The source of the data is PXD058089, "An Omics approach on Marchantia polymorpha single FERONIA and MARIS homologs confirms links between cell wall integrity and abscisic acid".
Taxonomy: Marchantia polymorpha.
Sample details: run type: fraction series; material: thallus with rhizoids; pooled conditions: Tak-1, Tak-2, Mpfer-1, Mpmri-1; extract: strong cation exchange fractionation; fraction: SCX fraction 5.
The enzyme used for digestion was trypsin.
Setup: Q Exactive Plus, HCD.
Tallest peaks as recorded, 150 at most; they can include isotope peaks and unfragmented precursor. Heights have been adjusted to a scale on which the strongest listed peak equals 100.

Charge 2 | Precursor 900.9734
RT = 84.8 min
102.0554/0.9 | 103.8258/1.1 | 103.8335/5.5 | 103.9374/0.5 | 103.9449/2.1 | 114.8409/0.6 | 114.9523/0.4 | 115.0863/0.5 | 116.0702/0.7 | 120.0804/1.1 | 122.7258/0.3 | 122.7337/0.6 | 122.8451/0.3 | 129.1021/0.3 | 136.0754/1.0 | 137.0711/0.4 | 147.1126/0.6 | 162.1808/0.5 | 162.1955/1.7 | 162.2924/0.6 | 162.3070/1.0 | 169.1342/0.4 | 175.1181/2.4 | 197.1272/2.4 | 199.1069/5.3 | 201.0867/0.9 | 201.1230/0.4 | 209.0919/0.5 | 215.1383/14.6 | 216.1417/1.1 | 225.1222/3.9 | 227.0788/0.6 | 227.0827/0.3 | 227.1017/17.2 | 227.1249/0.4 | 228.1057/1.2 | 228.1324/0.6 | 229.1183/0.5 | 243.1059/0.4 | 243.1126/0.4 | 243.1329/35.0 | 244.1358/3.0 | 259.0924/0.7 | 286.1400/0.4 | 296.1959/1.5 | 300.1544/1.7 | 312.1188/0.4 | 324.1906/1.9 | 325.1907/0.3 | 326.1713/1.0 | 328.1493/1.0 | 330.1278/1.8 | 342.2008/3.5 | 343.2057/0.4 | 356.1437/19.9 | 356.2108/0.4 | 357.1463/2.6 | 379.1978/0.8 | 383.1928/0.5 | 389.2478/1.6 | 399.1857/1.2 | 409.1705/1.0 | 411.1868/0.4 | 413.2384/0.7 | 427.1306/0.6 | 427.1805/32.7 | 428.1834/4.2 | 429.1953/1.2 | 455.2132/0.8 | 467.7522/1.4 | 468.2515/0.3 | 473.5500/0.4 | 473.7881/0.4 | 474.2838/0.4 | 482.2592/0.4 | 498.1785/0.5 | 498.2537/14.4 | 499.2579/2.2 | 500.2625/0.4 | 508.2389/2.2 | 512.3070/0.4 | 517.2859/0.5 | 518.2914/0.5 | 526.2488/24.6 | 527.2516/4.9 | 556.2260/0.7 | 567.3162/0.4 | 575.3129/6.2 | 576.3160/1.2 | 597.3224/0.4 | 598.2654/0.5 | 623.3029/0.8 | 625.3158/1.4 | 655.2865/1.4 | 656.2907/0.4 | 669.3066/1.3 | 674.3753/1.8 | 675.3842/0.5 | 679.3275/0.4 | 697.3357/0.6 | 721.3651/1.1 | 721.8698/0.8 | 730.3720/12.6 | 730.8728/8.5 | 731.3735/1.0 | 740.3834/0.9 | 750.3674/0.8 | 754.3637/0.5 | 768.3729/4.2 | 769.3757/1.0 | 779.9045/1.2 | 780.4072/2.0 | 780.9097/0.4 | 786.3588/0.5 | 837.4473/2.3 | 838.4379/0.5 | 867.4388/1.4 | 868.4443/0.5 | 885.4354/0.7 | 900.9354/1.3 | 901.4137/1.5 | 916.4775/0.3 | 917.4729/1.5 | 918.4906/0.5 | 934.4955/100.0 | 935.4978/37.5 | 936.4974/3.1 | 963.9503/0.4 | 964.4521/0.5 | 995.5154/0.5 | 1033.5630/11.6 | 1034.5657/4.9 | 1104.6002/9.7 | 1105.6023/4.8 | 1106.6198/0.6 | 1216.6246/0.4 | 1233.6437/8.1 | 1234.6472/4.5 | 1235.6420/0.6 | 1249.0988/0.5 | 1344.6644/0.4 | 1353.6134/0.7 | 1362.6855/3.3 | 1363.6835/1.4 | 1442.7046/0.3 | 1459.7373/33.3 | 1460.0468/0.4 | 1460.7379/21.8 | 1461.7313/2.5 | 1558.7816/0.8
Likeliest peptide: ELVPEEAVPYVGETLR
Assignment confidence: 99%
Modified residues: none
Share of listed intensity explained: 88%
Cleavages seen: 13 of 15
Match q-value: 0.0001
Protein: Uroporphyrinogen decarboxylase (AXG93_4461s1010, A0A176WS67)
Location: 177-192
Taxon: Marchantia polymorpha
Order not shown by the fragments: E1-L2, T14-L15
Assignments: 102.0554 a1, 136.0754 immonium Y, 169.1342 internal VP-CO, 175.1181 y1, 197.1272 internal VP, 199.1069 internal PE-CO, 201.0867 internal EA, 209.0919 internal PE-H2O, 215.1383 a2, 216.1417 a2 13C, 225.1222 b2-H2O, 227.1017 internal PE, 228.1057 internal PE 13C, 243.1329 b2, 244.1358 b2 13C, 259.0924 internal EE, 286.1400 internal VGE, 300.1544 internal EAV, 312.1188 internal EEA-H2O, 324.1906 b3-H2O, 325.1907 b3-H2O 13C, 326.1713 internal VPE, 330.1278 internal EEA, 342.2008 b3, 343.2057 b3 13C, 356.1437 internal PEE, 357.1463 internal PEE 13C, 389.2478 y3, 427.1805 internal PEEA, 428.1834 internal PEEA 13C, 429.1953 internal EEAV, 455.2132 internal VPEE, 467.7522 y8^2, 468.2515 y8^2 13C, 517.2859 y9^2, 518.2914 y4, 526.2488 internal PEEAV, 527.2516 internal PEEAV 13C, 575.3129 y5, 576.3160 y5 13C, 623.3029 internal PEEAVP, 674.3753 y6, 675.3842 y6 13C, 679.3275 b6-H2O, 697.3357 b6, 721.3651 y13-H2O^2, 721.8698 y13-H2O^2 13C, 730.3720 y13^2, 730.8728 y13^2 13C, 731.3735 y13^2 13C2, 740.3834 a7, 750.3674 b7-H2O, 768.3729 b7, 769.3757 b7 13C, 779.9045 y14^2, 780.4072 y14^2 13C, 780.9097 y14^2 13C2, 837.4473 y7, 867.4388 b8, 868.4443 b8 13C, 916.4775 y8-H2O, 917.4729 y8-NH3, 934.4955 y8, 935.4978 y8 13C, 936.4974 y8 13C2, 1033.5630 y9, 1034.5657 y9 13C, 1104.6002 y10, 1105.6023 y10 13C, 1216.6246 y11-NH3, 1233.6437 y11, 1234.6472 y11 13C, 1235.6420 y11 13C2, 1344.6644 y12-H2O, 1362.6855 y12, 1363.6835 y12 13C, 1442.7046 y13-NH3, 1459.7373 y13, 1460.7379 y13 13C, 1461.7313 y13 13C2